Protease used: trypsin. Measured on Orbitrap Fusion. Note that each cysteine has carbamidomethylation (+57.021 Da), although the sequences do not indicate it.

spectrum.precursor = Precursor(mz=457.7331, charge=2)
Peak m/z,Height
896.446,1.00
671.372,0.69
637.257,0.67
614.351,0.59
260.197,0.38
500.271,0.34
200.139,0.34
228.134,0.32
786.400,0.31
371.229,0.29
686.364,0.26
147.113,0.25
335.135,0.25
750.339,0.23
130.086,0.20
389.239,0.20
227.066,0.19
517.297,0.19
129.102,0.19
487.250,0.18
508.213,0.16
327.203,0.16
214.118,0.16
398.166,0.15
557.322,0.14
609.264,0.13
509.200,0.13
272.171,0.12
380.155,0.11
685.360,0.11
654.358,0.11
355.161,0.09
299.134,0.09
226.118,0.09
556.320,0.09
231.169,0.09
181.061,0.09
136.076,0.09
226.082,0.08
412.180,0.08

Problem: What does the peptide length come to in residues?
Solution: Residue count: 8.

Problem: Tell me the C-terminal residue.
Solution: It is lysine (K).

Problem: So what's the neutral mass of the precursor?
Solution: Computed: 913.452 Da. Method: (m/z − 1.00728) × 2.

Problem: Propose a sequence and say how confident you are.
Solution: {"QDGPQELK": "99%"}

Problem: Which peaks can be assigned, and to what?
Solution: 671.372 (y6) | 637.257 (b6-18) | 614.351 (y5) | 260.197 (y2) | 500.271 (y4-17) | 786.400 (y7) | 371.229 (y3-18) | 147.113 (y1) | 750.339 (b7-18) | 130.086 (y1-17) | 389.239 (y3) | 227.066 (b2-17) | 517.297 (y4) | 129.102 (y1-18) | 508.213 (b5-18) | 398.166 (b4) | 509.200 (b5-17) | 380.155 (b4-18) | 355.161 (internal PQE) | 226.118 (internal PQ) | 226.082 (b2-18) | 412.180 (internal GPQE)

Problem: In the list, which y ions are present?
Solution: y1, y2, y3, y4, y5, y6 and y7.

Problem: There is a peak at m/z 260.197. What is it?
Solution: The signal at m/z 260.197 is annotated y2: the last 2 residues (LK), charge 1+.

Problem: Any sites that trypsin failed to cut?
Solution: Zero.

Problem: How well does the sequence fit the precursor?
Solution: +1.2 ppm, based on a calculated m/z of 457.7325.